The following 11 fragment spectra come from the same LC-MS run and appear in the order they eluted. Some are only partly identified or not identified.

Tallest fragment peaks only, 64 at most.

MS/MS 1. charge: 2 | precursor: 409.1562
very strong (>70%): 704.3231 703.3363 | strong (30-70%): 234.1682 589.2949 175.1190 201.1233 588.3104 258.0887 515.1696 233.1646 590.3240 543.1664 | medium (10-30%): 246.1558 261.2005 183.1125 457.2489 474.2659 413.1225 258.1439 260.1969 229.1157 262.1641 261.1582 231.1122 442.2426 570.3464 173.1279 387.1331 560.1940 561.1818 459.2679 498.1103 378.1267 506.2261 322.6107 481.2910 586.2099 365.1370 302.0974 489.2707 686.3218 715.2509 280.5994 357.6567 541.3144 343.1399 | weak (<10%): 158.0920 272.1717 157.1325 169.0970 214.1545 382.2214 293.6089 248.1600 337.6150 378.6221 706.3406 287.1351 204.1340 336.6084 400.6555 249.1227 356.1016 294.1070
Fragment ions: none
What it could be: no reliable match

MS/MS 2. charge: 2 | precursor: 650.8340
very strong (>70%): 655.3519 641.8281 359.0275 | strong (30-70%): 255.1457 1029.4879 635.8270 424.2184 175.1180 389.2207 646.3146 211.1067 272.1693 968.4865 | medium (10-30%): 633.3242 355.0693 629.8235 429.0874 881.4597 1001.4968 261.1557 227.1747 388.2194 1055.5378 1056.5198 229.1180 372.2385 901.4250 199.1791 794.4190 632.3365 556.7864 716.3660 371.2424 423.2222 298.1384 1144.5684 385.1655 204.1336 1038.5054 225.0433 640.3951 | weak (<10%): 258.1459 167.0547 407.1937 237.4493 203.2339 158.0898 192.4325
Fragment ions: none
What it could be: unknown

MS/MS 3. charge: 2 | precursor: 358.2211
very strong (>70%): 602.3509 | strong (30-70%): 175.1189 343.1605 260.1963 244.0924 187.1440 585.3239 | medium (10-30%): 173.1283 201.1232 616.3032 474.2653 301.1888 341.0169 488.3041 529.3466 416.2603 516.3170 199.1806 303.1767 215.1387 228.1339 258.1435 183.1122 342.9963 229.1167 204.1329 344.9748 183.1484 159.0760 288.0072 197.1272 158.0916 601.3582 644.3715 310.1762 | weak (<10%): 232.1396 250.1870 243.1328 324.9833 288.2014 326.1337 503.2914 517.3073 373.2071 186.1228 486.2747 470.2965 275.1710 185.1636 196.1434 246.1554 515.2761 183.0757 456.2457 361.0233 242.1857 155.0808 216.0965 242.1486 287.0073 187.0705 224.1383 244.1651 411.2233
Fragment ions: none
What it could be: no reliable match

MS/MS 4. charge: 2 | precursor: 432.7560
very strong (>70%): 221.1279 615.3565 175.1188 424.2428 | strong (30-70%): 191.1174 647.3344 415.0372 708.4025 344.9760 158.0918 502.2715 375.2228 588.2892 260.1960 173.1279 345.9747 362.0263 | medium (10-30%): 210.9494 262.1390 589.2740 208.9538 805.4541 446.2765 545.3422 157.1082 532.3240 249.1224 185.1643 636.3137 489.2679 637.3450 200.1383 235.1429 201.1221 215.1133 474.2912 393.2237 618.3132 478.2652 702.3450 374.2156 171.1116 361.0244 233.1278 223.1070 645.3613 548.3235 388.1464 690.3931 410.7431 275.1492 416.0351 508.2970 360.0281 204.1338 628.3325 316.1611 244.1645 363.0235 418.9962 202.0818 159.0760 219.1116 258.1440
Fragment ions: none
What it could be: no reliable match

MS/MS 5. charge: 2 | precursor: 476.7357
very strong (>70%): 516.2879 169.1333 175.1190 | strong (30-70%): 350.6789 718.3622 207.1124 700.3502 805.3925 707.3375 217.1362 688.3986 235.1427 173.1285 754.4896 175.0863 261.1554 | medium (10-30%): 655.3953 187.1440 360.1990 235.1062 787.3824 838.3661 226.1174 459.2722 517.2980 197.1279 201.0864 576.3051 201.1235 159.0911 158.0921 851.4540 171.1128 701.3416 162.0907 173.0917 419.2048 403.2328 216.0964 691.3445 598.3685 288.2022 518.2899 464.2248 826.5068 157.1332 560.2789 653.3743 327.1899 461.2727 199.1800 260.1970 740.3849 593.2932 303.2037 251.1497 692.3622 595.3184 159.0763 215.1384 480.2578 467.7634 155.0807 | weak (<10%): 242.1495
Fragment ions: none
What it could be: none found

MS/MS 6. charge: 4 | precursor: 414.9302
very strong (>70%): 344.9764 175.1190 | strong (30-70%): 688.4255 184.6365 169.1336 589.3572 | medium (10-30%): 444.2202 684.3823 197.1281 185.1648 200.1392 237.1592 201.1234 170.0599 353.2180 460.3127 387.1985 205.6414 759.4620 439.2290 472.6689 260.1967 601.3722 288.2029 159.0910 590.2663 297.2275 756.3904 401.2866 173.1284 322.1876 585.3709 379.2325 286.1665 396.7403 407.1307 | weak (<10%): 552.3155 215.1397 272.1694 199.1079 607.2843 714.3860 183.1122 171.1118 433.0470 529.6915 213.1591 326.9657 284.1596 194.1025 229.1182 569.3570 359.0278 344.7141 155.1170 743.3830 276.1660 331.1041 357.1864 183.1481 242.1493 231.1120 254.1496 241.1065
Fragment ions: none
What it could be: no peptide assigned

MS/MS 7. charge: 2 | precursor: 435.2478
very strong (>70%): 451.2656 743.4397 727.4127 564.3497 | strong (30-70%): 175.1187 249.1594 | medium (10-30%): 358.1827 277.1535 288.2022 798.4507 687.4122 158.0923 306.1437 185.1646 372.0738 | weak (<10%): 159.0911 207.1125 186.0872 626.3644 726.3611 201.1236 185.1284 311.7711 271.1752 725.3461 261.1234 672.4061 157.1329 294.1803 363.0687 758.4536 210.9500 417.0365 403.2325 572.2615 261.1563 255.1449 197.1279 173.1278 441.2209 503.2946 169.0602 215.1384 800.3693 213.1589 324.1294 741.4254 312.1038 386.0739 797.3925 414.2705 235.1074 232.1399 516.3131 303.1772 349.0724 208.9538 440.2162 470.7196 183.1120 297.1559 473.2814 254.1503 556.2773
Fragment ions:
* 175.12 = y1
* 288.20 = y2
* 451.27 = y3
* 564.35 = y4
* 727.41 = y5
* 798.45 = y6
* 306.14 = b3
* 158.09 = y1-NH3
* 271.18 = y2-NH3
* 207.11 = internal AY-CO
* 235.11 = internal AY
* 249.16 = internal YI-CO
* 277.15 = internal YI
* 440.22 = internal YIY
What it could be:
  AAYIYIR: 0.95

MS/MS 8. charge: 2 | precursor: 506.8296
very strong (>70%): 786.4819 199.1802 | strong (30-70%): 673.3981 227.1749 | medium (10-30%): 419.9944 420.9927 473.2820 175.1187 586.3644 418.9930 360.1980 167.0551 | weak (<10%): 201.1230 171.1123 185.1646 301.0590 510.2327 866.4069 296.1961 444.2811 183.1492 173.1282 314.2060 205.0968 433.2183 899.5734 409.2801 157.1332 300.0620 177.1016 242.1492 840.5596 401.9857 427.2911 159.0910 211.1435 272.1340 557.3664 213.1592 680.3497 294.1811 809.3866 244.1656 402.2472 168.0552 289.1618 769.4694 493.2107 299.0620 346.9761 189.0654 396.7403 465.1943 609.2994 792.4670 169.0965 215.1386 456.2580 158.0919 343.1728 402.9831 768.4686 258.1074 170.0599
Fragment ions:
* 175.12 = y1
* 673.40 = y5
* 786.48 = y6
* 899.57 = y7
* 227.17 = b2
* 158.09 = y1-NH3
* 768.47 = y6-H2O
* 199.18 = a2
* 242.15 = internal QL
What it could be:
  LLIKQLER: 0.35

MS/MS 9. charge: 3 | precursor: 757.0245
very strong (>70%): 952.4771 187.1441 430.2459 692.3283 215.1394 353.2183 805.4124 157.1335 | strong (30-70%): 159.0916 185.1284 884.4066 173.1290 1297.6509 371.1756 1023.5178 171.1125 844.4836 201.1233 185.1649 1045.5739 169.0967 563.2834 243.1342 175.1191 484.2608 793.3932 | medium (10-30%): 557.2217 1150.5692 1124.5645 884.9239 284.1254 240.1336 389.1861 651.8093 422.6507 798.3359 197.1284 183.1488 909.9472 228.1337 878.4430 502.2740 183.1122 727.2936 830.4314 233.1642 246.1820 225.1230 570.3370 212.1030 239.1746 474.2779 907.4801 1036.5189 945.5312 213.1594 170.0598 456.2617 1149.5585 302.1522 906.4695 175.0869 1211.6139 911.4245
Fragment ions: none
What it could be: not identified

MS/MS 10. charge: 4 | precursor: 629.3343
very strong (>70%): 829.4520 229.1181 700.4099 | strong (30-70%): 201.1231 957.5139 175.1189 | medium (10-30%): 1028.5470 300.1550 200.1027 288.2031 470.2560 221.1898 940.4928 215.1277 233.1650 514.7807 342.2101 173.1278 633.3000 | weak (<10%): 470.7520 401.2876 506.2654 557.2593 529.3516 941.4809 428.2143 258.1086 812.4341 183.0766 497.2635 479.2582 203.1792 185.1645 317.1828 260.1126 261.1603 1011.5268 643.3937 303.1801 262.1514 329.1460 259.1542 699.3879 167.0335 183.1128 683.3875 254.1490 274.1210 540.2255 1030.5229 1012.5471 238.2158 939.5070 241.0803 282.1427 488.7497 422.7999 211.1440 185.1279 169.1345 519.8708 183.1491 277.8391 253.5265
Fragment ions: none
What it could be: no confident match

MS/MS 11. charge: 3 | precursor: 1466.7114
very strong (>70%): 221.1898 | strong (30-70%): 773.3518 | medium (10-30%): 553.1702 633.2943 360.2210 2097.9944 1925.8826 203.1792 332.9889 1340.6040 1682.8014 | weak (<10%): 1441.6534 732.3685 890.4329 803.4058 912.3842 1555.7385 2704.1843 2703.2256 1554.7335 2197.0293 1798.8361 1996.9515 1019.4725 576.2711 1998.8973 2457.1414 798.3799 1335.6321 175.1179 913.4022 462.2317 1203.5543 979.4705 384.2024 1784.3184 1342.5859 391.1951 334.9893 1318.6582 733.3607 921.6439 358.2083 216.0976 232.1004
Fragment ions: none
What it could be: unidentified

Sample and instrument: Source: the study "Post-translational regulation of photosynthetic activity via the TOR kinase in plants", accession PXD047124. The sample comes from Nicotiana benthamiana. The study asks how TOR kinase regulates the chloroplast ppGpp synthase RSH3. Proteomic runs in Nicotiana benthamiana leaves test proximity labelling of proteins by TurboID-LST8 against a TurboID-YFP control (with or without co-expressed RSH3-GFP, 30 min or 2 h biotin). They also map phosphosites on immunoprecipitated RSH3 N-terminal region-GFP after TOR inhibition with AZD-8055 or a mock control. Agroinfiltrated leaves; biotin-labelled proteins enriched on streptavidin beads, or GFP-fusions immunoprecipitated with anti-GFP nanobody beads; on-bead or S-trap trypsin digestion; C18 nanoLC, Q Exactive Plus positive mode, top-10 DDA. Experimental condition: material: leaf; treatment: biotin labelling; time: 2 h; extract: streptavidin enrichment of biotinylated proteins. Protein digestion was performed with trypsin. Fragmentation used: HCD.